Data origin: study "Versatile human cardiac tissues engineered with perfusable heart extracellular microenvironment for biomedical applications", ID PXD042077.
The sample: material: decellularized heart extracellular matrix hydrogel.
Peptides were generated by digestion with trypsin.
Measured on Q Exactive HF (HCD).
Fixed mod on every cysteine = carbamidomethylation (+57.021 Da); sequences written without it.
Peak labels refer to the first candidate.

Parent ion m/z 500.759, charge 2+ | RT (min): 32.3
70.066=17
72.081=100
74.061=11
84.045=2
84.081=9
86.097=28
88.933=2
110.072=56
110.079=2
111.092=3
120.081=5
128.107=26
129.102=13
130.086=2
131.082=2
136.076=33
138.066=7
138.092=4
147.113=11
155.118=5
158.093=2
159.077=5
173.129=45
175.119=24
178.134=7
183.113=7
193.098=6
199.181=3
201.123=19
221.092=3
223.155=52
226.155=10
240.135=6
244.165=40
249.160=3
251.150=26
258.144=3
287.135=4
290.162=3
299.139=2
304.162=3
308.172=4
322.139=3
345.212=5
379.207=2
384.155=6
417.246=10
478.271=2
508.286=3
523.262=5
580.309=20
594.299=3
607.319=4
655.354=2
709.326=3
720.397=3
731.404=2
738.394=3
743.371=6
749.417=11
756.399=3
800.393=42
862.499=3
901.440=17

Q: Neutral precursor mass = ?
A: Multiplying (m/z − 1.00728) by 2 gives a neutral mass of 999.503 Da.

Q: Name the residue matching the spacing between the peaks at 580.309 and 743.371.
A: Gap: 163.062 | Match: tyrosine (Y) | Residue mass: 163.063

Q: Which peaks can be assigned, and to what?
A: {"imm. V": 72.08, "a2": 173.13, "y6": 800.39, "imm. Y": 136.08, "imm. L/I": 86.10, "y1": 175.12, "y4": 580.31, "b2": 201.12, "y7": 901.44, "imm. T": 74.06, "y3": 417.25, "b2-H2O": 183.11, "int. GYY": 384.16, "b3-H2O": 240.14, "int. GY-CO": 193.10, "y5": 743.37, "int. TG": 159.08, "y2-NH3": 287.14, "y2": 304.16, "int. TGY": 322.14, "b3": 258.14, "int. GY": 221.09, "int. TG-CO": 131.08, "imm. E-H2O": 84.05, "y1-NH3": 158.09}

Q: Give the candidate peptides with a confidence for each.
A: VTGYYIER (99%)
Probable second peptide in the scan: HIGISFTPK/2 at m/z 500.29, with y1 147.11, y2 244.17, b2 251.15, b3 308.17, y3 345.21, b5 508.29, b6 655.35, y7 749.42, b7 756.40, y8 862.50